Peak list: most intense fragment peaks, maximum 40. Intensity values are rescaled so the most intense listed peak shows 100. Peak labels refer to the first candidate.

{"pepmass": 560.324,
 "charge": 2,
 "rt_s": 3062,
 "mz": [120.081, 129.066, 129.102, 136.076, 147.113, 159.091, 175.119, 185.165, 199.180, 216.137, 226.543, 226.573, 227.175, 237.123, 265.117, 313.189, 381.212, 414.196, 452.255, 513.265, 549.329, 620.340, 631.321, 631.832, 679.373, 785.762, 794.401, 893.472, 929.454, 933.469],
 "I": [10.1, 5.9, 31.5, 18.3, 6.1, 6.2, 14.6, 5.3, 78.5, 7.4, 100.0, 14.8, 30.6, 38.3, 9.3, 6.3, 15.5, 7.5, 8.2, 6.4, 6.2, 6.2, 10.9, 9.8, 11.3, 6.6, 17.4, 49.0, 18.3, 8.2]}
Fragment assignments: [(147.11, "y1 +K"), (381.21, "y3 +YA"), (452.26, "y4 +A"), (679.37, "y6 +NL"), (794.40, "y7 +D"), (893.47, "y8 +V"), (227.18, "b2 +II"), (129.10, "y1-H2O"), (199.18, "a2"), (414.20, "int DNLA"), (136.08, "imm. Y")]
Interpretation: IIVDNLAYAK
Assignment confidence: 0.99
Modified residues: none | Backbone bonds with an ion: 6 of 9 | Precursor neutral mass: 1118.633 Da

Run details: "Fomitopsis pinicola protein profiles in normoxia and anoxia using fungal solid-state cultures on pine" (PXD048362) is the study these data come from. Sample organism: Fomitopsis pinicola. Enzymatic digestion was performed using trypsin. Which instrument? Orbitrap Exploris 480.